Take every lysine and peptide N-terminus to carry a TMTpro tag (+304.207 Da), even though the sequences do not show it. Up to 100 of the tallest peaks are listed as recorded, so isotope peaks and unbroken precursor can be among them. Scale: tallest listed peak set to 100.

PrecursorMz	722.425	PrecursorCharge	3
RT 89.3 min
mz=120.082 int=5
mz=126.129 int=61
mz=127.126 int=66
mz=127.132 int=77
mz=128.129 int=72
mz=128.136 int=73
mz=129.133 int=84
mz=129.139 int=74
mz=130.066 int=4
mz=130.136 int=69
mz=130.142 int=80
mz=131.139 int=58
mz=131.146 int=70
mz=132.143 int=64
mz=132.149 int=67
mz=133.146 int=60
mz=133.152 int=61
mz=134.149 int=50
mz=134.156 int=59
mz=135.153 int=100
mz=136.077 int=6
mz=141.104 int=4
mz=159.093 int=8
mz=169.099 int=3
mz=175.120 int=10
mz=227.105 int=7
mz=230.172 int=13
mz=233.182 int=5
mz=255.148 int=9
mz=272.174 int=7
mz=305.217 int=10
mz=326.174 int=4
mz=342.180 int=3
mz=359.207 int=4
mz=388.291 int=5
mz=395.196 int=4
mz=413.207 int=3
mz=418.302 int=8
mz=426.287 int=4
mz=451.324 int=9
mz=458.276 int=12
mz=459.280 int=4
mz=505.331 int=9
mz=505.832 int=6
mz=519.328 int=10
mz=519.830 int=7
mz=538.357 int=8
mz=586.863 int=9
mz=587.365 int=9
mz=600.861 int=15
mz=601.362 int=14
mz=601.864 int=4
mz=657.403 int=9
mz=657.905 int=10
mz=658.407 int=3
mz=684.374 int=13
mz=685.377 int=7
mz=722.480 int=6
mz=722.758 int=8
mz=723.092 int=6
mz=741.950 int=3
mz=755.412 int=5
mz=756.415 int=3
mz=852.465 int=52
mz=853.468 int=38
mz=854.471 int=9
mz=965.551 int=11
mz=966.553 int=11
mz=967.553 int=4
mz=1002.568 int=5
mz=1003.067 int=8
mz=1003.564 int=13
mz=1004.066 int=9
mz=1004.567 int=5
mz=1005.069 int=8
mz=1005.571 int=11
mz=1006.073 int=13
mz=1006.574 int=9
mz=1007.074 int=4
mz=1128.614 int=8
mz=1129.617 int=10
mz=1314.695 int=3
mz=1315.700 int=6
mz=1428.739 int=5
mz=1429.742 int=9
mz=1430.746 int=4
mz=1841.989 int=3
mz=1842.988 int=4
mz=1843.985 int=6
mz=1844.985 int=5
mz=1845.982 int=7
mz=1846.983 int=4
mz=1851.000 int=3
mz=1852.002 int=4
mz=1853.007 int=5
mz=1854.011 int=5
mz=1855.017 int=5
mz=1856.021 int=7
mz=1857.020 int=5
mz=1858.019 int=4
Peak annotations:
ion	m/z
y1	175.120
y2	272.174
y3	359.207
y4	458.276
y6	684.374
y7	755.412
y8	852.465
y9	965.551
y10	1128.614
y11	1314.695
y12	1428.739
b2(2+)	426.287
b3(2+)	519.328
b4(2+)	600.861
b5(2+)	657.403
y2-17	255.148
y3-17	342.180
internal PA-28	141.104
internal PA	169.099
internal PE	227.105
internal PEV	326.174
internal PAPE	395.196
internal PEVS	413.207
imm Y	136.077
imm W	159.093
intact tag	305.217
reporter ion	126.129
reporter ion	127.126
reporter ion	127.132
reporter ion	128.129
reporter ion	128.136
reporter ion	129.133
reporter ion	129.139
reporter ion	130.136
reporter ion	130.142
reporter ion	131.139
reporter ion	131.146
reporter ion	132.143
reporter ion	132.149
reporter ion	133.146
reporter ion	133.152
reporter ion	134.149
reporter ion	134.156
reporter ion	135.153
y4 isotope	459.280
b3(2+) isotope	519.830
b4(2+) isotope	601.362
b4(2+) 2nd isotope	601.864
b5(2+) isotope	657.905
b5(2+) 2nd isotope	658.407
y6 isotope	685.377
y7 isotope	756.415
y8 isotope	853.468
y8 2nd isotope	854.471
y9 isotope	966.553
y9 2nd isotope	967.553
y10 isotope	1129.617
Candidate: KNWYLPAPEVSPR
P(correct): 0.99
Mods: only the fixed ones; Formula: C89[13C]14H159N21[15N]4O25; Backbone bonds with an ion: 11 of 12; Protein: Endoplasmic reticulum metallopeptidase 1 (Ermp1, Q3UVK0); Protein's organism: Mus musculus; Neutral mass: 2164.253 Da; Order not fixed by the main ion series: P8-E9

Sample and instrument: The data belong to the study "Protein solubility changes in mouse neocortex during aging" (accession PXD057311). The analysed material came from Mus musculus. Neocortex tissue fractions run on short gels, in-gel trypsin digestion, TMT 18-plex labelling, pooling, basic pH reverse phase fractionation, nano C18 LC-MS/MS (90 min gradient) in data-dependent HCD mode on an Orbitrap. Experimental condition: run type: fraction series; material: neocortex; fraction: basic pH fraction 30. The digest was prepared with trypsin. How were the spectra acquired? On Orbitrap Exploris 480, using HCD.